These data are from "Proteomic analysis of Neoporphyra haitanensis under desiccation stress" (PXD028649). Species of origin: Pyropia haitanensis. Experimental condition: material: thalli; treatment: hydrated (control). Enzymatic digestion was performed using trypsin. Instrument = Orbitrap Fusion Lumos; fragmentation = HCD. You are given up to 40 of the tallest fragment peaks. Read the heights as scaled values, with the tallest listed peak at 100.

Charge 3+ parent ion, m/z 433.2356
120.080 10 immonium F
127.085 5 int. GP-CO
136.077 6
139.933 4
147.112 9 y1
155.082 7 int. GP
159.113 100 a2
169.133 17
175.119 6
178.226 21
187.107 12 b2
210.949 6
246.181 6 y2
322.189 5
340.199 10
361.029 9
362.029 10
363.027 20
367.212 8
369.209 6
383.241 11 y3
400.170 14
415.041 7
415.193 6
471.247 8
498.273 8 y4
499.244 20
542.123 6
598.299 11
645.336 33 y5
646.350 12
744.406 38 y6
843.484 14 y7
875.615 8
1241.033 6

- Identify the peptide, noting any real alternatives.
  - SVGGGPVVFDHVK | 99%

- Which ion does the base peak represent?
  mz=159.113; ion=a2; description=the first 2 residues (SV), charge 1+, minus CO